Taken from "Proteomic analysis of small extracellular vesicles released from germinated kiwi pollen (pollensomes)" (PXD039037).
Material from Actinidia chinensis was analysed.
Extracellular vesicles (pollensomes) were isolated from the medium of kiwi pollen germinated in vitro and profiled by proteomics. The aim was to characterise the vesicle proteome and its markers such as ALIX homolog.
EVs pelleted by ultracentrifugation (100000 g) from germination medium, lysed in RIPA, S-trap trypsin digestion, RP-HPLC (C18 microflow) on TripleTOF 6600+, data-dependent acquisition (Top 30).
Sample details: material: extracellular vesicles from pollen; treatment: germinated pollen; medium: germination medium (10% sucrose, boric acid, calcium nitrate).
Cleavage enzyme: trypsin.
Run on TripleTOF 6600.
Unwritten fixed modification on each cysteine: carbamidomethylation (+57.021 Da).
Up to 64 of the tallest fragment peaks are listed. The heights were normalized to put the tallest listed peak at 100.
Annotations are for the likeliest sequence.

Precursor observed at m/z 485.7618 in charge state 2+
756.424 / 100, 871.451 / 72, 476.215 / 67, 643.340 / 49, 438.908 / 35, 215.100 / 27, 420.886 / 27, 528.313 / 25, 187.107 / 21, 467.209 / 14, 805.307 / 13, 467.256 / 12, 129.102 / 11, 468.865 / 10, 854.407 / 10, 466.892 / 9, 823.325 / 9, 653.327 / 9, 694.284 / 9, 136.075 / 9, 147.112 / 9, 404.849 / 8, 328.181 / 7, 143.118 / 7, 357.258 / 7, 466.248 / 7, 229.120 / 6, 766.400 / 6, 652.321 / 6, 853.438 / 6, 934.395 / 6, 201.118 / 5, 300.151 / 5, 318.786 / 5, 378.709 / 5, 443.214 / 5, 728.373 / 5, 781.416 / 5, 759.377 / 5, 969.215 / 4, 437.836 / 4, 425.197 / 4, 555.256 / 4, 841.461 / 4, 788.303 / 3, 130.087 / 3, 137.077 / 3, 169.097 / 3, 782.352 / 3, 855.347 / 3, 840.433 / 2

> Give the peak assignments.
147.112 [y1 +K], 528.313 [y5], 643.340 [y6 +D], 756.424 [y7 +L], 871.451 [y8 +D], 215.100 [b2 +VD], 328.181 [b3 +L], 443.214 [b4 +D], 129.102 [y1-H2O], 130.087 [y1-NH3], 853.438 [y8-H2O], 425.197 [b4-H2O], 187.107 [a2]

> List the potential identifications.
VDLDGNPIK
Match confidence: secure, 99%

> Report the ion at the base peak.
It is y7 at m/z 756.424: the last 7 residues (LDGNPIK), charge 1+.

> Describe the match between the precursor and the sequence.
Referenced to the computed m/z of 485.7638, the error is -4.2 ppm.

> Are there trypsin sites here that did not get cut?
Zero.

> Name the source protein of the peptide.
UDP-glucuronate decarboxylase (CEY00_Acc25986, A0A2R6PQC6), residues 7 to 15; it is shared, with other genes numbering 3.